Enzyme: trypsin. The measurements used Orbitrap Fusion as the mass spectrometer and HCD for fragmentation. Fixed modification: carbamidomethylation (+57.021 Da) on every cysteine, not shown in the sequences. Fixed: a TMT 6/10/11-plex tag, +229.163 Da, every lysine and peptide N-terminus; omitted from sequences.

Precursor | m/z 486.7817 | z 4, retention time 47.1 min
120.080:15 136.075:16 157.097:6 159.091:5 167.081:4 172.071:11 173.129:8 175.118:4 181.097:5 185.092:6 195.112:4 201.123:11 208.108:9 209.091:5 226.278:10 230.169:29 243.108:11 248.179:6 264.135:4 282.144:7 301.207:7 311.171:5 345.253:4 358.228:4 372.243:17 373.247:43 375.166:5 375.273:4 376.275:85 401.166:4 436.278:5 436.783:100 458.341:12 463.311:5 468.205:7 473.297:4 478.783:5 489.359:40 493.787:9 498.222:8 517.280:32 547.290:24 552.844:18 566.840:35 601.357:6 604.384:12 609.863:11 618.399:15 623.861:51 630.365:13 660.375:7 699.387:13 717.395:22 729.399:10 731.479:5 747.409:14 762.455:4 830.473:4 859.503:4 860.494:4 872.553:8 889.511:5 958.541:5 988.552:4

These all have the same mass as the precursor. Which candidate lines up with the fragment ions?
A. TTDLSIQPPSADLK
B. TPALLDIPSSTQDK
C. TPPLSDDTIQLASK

Which one? A, TTDLSIQPPSADLK. Counting the matched b and y ions gives 11 for A, 1 for B and 2 for C.

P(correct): 0.99
Assigned peaks: 230.17 tag ion, 264.14 internal PPS-H2O, 282.14 internal PPS, 376.28 y1, 468.21 internal PPSAD, 478.78 y7++, 489.36 y2, 547.29 b3, 604.38 y3, 660.38 b4, 729.40 b5-H2O, 747.41 b5, 762.46 y5, 859.50 y6, 860.49 b6, 988.55 b7